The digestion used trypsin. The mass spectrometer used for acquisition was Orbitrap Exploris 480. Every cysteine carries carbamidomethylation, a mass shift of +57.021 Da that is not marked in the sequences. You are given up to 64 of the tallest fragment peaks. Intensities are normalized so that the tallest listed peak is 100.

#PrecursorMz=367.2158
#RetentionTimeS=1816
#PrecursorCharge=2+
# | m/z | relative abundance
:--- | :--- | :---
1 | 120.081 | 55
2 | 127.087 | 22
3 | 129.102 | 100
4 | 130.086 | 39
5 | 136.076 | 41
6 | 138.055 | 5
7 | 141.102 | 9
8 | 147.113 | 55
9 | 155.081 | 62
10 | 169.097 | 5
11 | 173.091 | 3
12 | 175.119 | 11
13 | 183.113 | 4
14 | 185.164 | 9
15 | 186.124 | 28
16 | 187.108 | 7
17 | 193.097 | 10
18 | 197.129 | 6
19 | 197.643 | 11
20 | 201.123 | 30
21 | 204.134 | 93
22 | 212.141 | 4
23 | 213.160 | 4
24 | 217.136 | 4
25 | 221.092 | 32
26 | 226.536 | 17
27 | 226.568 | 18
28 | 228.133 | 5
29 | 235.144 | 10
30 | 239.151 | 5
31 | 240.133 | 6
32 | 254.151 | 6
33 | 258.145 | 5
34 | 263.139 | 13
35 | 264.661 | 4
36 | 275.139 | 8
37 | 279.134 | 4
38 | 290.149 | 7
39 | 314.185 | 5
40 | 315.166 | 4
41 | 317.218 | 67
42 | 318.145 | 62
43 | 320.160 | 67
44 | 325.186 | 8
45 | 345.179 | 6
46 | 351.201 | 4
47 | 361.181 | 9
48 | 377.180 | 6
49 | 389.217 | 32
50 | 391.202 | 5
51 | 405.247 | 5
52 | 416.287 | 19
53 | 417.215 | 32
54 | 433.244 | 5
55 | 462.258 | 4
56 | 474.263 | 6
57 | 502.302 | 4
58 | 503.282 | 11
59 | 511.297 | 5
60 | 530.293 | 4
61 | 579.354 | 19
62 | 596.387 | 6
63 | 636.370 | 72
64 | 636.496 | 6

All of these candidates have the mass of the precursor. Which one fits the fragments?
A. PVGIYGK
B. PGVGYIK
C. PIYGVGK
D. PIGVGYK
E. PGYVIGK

E. A count of matched b and y ions gives 6 for A, 5 for B, 4 for C, 2 for D and 10 for E.

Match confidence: very high, 99%
Ions assigned: 127.087 [a2]; 129.102 [y1-H2O]; 130.086 [y1-NH3]; 136.076 [imm. Y]; 147.113 [y1]; 155.081 [b2]; 185.164 [internal VI-CO]; 186.124 [y2-H2O]; 187.108 [y2-NH3]; 193.097 [internal GY-CO]; 204.134 [y2]; 213.160 [internal VI]; 221.092 [internal GY]; 235.144 [internal YV-CO]; 263.139 [internal YV]; 290.149 [a3]; 317.218 [y3]; 318.145 [b3]; 320.160 [internal GYV]; 389.217 [a4]; 416.287 [y4]; 417.215 [b4]; 433.244 [internal GYVI]; 502.302 [a5]; 530.293 [b5]; 579.354 [y5]; 636.370 [y6]